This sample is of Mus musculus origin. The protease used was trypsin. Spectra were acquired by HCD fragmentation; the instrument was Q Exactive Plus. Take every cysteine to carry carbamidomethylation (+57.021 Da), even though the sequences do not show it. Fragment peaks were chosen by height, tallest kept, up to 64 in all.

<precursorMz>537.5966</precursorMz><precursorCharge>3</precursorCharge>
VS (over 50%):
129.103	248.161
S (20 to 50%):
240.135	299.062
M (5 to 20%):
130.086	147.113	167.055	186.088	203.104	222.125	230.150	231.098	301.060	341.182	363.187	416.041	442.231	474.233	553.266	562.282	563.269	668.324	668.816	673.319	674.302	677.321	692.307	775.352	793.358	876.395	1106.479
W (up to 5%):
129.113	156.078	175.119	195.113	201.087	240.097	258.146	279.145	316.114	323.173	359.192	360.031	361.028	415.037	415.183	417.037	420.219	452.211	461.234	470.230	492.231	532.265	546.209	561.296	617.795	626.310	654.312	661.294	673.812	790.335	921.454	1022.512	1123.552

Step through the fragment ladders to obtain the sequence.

Precursor record: m/z 537.5966 | charge 3+ | neutral mass 1609.768 Da.

y series read C-terminus first; origin at water plus a proton (19.018):
y1 147.113: +128.095 = K
y2 248.161: +101.048 = T
y3 363.187: +115.026 = D
y4 492.231: +129.044 = E
y5 563.269: +71.038 = A
y6 692.307: +129.038 = E
y7 793.358: +101.051 = T
y8 921.454: +128.096 = K
y9 1022.512: +101.058 = T
y10 1123.552: +101.040 = T
The whole peptide (MH+) lies 487.22 above the last y ion, matching a gap (residues unknown)

b fragments, read from the N-terminus, starting with one proton (1.007):
b2 258.146: +257.139 = a gap that may be E + K, or R + T (this step gives no order)
b3 359.192: +101.046 = T

Joining the ladders at b 359.192 and y 1123.552: 129.04 = E

The steps fix <gap 257.139>TETTKTEAEDTK, where a mass stands for residues that they leave open.

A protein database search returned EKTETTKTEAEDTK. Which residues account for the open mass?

257.139: EK, 257.138 by calculation
The whole peptide comes to 1609.768 Da, against 1609.768 measured.

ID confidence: 99%
Fragment assignments:
  129.103 y1-H2O
  130.086 y1-NH3
  147.113 y1
  201.087 int EA
  203.104 int TT
  230.150 a2
  231.098 int TE
  240.135 b2-H2O
  248.161 y2
  258.146 b2
  316.114 int AED
  341.182 b3-H2O
  359.192 b3
  363.187 y3
  461.234 y8++
  470.230 b4-H2O
  492.231 y4
  553.266 y10-H2O++
  562.282 y10++
  563.269 y5
  617.795 y11-H2O++
  668.324 y12-H2O++
  668.816 y12-NH3++
  673.319 b12-H2O++
  673.812 b12-NH3++
  674.302 y6-H2O
  677.321 y12++
  692.307 y6
  775.352 y7-H2O
  793.358 y7
  921.454 y8
  1022.512 y9
  1123.552 y10